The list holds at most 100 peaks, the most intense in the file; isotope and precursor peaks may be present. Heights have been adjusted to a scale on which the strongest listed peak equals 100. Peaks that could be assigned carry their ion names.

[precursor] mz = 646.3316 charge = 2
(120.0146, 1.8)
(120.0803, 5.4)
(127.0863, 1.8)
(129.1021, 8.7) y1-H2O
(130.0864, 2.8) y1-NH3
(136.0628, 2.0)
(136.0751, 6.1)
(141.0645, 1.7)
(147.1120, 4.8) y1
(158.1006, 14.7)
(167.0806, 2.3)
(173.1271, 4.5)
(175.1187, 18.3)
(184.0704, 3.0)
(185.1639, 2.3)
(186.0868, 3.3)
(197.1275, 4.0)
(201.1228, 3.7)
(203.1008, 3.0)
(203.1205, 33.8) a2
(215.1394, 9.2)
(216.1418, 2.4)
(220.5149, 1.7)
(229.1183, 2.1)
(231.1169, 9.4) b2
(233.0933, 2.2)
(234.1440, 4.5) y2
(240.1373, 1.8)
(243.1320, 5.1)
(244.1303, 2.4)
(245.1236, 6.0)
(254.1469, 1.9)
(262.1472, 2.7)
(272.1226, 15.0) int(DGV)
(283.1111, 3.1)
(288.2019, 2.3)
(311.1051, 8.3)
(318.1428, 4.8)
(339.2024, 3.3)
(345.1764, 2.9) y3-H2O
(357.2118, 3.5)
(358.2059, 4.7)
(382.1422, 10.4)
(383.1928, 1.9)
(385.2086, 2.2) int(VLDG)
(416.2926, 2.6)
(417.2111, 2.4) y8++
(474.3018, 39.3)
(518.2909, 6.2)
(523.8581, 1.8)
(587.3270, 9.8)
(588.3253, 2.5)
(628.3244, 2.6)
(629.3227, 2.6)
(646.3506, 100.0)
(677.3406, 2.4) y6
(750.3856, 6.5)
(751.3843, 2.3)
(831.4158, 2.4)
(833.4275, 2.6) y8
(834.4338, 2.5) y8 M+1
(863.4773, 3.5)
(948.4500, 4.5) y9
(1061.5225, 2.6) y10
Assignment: MVLDGVNSLESK (99%)
Molecular formula: C54H94N14O20S
Error: -0.2 ppm
Matched intensity: 23%
Backbone bonds with an ion: 6 of 11
Organism: Proteus mirabilis

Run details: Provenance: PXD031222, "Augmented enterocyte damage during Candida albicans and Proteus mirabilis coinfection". The study's record names Candida albicans and Proteus mirabilis HI4320. The sample: strain: HI4320; medium: KBM cell culture medium; treatment: none (unconditioned medium); time: 5 h. Protease used: trypsin. MS instrument: Q Exactive HF.